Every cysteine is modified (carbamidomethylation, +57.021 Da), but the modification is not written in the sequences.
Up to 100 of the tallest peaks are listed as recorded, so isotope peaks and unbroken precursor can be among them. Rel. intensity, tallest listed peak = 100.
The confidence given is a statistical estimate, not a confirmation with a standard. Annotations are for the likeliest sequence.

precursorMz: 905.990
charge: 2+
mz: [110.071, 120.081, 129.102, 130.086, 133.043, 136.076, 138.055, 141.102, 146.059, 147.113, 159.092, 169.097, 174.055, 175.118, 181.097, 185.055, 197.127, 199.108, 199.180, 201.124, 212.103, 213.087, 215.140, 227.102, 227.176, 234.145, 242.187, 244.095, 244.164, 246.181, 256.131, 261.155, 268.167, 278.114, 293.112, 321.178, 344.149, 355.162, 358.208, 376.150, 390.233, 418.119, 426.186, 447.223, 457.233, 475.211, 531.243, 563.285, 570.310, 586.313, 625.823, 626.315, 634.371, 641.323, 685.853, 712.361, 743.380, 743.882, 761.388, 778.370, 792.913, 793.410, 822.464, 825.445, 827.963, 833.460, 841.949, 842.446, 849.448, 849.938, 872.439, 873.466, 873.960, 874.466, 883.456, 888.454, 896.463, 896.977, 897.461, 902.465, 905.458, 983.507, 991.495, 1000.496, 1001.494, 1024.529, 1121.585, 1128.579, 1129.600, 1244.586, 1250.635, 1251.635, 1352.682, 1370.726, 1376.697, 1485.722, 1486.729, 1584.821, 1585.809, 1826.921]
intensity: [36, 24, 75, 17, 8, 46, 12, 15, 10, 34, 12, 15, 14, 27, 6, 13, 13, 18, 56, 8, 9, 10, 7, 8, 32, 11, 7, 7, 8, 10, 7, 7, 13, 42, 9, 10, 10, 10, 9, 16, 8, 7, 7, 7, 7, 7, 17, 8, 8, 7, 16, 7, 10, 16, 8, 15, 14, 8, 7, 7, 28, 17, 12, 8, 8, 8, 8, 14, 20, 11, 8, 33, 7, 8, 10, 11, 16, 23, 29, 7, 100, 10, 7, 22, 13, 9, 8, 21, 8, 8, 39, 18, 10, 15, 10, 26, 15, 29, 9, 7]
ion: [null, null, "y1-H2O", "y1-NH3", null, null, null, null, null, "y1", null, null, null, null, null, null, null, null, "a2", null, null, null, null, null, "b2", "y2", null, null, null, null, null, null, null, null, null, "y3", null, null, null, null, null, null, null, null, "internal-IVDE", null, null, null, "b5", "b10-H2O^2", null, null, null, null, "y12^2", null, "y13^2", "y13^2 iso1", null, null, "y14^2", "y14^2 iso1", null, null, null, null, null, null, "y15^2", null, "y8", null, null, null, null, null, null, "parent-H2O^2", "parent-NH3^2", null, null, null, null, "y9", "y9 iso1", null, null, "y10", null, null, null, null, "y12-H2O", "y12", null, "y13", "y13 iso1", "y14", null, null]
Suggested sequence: IIVDELKQEVISTSSK, carrying a sodium ion in place of a proton (+21.982 Da) at an undetermined site
ID confidence: 0.90
Protein: Small ribosomal subunit protein RACK1 (RACK1, P63244) | Organism: Homo sapiens

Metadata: The sample was prepared from Homo sapiens. Sample conditions: material: integrin adhesion complexes from keratinocytes; time: 72 h culture; extract: DTBP-crosslinked integrin adhesion complex isolation, in-gel trypsin digestion. Digested with trypsin. Source instrument: Q Exactive HF.